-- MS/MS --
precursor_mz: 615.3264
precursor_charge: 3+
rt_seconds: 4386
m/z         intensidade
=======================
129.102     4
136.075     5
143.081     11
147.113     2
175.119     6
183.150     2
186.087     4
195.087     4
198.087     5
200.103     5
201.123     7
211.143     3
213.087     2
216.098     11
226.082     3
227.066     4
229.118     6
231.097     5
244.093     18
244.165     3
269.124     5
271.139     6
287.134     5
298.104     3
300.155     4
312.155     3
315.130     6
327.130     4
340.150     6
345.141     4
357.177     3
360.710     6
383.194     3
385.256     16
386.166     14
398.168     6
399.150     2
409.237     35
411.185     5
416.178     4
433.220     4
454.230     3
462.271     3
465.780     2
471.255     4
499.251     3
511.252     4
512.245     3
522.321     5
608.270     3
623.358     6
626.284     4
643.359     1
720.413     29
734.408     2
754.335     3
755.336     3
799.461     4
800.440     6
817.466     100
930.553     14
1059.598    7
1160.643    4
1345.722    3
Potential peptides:
  AAQDIANTELPPTHPIR (confidence 99%)
Precursor mass error: -0.8 ppm
Intensity explained: 83%
Neutral mass: 1842.957 Da
Peak annotations: 143.081 (b2); 175.119 (y1); 183.150 (int(LP-CO)); 186.087 (int(AN)); 198.087 (int(NT-H2O)); 200.103 (int(AQ)); 201.123 (int(DI-CO)); 211.143 (int(LP)); 213.087 (int(TE-H2O)); 216.098 (int(NT)); 229.118 (int(DI)); 231.097 (int(TE)); 244.093 (int(QD)); 269.124 (int(ANT-H2O)); 271.139 (b3); 287.134 (int(ANT)); 300.155 (int(DIA)); 315.130 (int(AQD)); 327.130 (int(NTE-H2O)); 345.141 (int(NTE)); 357.177 (int(QDI)); 360.710 (y6++); 385.256 (y3); 386.166 (b4); 409.237 (y7++); 416.178 (int(ANTE)); 433.220 (int(PPTH)); 465.780 (y8++); 471.255 (a5); 499.251 (b5); 522.321 (y4); 623.358 (y5); 643.359 (int(PPTHPI)); 720.413 (y6); 799.461 (y7-H2O); 800.440 (y7-NH3); 817.466 (y7); 930.553 (y8); 1059.598 (y9); 1160.643 (y10); 1345.722 (y12)

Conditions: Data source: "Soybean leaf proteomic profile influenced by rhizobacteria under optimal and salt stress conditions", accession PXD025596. Material from Glycine max was analysed. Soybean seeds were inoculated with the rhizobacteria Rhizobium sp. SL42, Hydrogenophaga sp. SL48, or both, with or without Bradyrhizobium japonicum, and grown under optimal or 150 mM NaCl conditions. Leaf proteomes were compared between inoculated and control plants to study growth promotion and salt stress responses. The protease here was trypsin. Mass spectrometer used: Q Exactive HF.